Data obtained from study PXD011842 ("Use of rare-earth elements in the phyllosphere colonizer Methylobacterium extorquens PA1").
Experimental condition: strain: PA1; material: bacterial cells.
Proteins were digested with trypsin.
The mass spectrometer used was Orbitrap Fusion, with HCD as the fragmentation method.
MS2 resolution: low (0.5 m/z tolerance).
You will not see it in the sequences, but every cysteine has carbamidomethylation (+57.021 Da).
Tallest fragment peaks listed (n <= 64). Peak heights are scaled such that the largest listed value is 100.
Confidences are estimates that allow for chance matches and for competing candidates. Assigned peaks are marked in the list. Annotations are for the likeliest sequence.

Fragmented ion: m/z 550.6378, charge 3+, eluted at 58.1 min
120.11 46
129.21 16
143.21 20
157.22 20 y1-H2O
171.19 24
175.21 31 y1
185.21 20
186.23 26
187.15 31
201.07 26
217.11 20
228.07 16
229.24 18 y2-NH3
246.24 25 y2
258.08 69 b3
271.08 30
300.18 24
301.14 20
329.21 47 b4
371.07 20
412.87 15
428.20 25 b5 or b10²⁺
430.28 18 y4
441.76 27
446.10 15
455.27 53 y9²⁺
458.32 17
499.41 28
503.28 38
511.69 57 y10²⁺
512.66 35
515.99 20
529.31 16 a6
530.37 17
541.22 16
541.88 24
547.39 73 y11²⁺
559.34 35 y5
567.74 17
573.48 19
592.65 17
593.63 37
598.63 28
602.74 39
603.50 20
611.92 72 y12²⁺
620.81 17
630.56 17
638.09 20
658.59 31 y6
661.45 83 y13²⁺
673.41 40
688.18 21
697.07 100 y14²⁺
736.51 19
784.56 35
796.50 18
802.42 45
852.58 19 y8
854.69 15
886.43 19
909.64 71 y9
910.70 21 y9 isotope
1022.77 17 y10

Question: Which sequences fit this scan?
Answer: SGLAVEALGGHVEAIAR (0.99)

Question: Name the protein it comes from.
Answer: Apolipoprotein A1/A4/E (TK0001_0848, A0A2N9AJV8), residues 1347 to 1363 (shared; other genes: 1).

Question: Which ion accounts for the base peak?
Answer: The ion y14²⁺ gives the peak at m/z 697.07; it corresponds to the last 14 residues (AVEALGGHVEAIAR), charge 2+.